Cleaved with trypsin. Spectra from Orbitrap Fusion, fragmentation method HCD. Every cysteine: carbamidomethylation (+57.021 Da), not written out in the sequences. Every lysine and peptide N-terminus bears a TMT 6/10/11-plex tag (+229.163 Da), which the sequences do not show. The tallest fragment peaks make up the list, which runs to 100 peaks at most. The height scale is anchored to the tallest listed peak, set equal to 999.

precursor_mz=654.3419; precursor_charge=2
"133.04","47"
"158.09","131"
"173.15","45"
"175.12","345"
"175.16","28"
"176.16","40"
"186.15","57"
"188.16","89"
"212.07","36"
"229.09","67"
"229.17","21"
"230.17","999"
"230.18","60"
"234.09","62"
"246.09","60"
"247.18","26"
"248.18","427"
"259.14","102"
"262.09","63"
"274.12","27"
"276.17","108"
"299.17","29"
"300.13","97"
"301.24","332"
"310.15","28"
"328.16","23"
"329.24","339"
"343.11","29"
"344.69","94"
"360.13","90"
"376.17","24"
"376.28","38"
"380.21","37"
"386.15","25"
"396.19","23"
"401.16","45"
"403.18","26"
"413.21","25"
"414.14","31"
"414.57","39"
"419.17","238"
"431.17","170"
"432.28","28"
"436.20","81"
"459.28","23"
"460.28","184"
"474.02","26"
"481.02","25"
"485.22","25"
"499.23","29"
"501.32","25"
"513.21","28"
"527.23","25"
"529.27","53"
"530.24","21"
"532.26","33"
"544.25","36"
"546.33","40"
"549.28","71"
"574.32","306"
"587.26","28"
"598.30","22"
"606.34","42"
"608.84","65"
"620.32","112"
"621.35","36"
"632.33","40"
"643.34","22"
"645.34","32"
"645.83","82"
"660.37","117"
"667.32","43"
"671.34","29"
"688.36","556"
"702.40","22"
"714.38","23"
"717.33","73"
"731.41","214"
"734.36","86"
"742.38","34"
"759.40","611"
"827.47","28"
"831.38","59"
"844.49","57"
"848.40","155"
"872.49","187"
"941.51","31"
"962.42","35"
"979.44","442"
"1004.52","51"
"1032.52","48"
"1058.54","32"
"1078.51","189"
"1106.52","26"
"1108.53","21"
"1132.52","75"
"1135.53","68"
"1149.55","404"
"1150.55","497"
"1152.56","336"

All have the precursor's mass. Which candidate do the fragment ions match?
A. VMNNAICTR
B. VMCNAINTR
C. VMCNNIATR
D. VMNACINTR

A, sequence VMNNAICTR. b and y ions matched in the spectrum: 15 for A, 12 for B, 12 for C and 9 for D.

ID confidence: 99%
Peak assignments: {"133.04": "immonium C(cam)", "158.09": "y1-NH3", "175.12": "y1", "229.09": "int NN", "230.17": "intact tag", "234.09": "int CT-CO", "246.09": "int MN", "259.14": "y2-NH3", "262.09": "int CT", "274.12": "int IC", "276.17": "y2", "299.17": "int NAI", "300.13": "int NNA", "301.24": "a1", "329.24": "b1", "360.13": "int MNN", "413.21": "int NNAI", "419.17": "y3-NH3", "431.17": "int MNNA", "432.28": "a2", "436.20": "y3", "460.28": "b2", "532.26": "y4-NH3", "546.33": "a3", "549.28": "y4", "574.32": "b3", "620.32": "y5", "645.34": "precursor-H2O²⁺", "645.83": "precursor-NH3²⁺", "660.37": "a4", "671.34": "b4-NH3", "688.36": "b4", "717.33": "y6-NH3", "731.41": "a5", "734.36": "y6", "742.38": "b5-NH3", "759.40": "b5", "831.38": "y7-NH3", "844.49": "a6", "848.40": "y7", "872.49": "b6", "962.42": "y8-NH3", "979.44": "y8", "1004.52": "a7", "1032.52": "b7"}